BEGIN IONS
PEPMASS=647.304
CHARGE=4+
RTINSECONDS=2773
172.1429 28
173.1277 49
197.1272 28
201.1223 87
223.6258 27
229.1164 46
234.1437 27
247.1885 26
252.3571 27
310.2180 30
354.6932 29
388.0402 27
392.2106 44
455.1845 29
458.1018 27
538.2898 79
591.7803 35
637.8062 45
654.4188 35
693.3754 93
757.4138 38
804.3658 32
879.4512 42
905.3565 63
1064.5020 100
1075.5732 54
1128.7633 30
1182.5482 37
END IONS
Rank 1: MWHYTEGITNYDPVWPNHGIR [90%]
Monoisotopic mass: 2585.1910 Da
Matched intensity: 30%
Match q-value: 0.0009
Protein: KsdD-like steroid dehydrogenase MSMEG_5835 (MSMEG_5835, A0R4H4)
Location: 273-293
Protein's organism: Mycolicibacterium smegmatis
Precursor neutral mass: 2585.187 Da
Order not fixed by the main ion series: M1-H3, Y4-G7, I8-D12, P13-V14, P16-R21
Peak identities: b3 = 455.1845; y9++ = 538.2898; y6 = 693.3754; y7 = 879.4512; b7 = 905.3565; y9 = 1075.5732

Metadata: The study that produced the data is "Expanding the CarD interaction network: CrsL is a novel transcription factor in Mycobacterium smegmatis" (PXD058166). Biological source: Mycolicibacterium smegmatis. Experimental condition: material: cells; genotype: CarD-FLAG; treatment: anhydrotetracycline induction; dose: 1 ng/mL anhydrotetracycline; time: stationary phase (24 h); medium: Middlebrook 7H9 with 0.2% glycerol and 0.05% Tween 80; extract: anti-FLAG immunoprecipitation eluate. Cleaved with trypsin. The mass spectrometer used was Orbitrap Fusion Lumos, with HCD as the fragmentation method.